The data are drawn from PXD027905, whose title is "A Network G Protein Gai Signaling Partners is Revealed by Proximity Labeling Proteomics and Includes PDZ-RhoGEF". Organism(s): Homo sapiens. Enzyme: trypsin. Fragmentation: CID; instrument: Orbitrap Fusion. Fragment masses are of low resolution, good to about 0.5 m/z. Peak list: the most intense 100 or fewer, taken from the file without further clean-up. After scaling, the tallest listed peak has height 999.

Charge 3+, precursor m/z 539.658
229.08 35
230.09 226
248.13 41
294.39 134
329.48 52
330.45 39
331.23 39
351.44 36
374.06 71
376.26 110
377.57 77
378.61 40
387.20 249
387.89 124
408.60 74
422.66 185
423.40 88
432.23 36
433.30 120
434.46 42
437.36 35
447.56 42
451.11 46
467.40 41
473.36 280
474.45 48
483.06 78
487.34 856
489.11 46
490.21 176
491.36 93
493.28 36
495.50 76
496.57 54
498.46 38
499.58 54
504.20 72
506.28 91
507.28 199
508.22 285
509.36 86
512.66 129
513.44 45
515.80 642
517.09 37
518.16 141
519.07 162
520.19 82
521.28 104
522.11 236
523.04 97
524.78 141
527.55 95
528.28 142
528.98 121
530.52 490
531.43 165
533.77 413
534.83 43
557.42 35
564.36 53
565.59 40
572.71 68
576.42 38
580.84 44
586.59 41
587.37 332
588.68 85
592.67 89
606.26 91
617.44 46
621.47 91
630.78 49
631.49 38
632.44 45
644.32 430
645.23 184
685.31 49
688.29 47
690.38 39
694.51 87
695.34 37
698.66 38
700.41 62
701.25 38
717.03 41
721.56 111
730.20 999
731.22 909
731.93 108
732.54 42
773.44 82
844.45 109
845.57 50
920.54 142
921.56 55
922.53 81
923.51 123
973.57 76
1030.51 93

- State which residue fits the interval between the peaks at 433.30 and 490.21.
  Spacing 56.91 -> glycine (G), residue mass 57.02.

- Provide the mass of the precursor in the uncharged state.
  1615.952 Da. Working: subtract the proton mass 1.00728 from the m/z, then multiply by 3.

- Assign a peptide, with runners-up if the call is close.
  #1 [TMT6plex]-K[TMT6plex]GEAEGPGGK[TMT6plex] (confidence 99%)

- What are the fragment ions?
  376.26 y1 | 433.30 y2 | 490.21 y3 | 644.32 y5 | 564.36 b7++ | 592.67 b8++ | 621.47 b9++ | 294.39 b1++ or y4++ | 387.20 y6++ or b3++ | 422.66 y7++ or b4++ | 487.34 y8++ or b5++ | 515.80 y9++ or b6++ | 587.37 b1 or y4 | 773.44 b3 or y6 | 844.45 y7 or b4 | 1030.51 y9 or b6 | 533.77 p-H2O+++ | 434.46 y2 isotope | 645.23 y5 isotope

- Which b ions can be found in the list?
  b7, b8 and b9.

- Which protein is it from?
  Histone-lysine N-methyltransferase 2D (KMT2D, O14686), residues 4832 to 4841.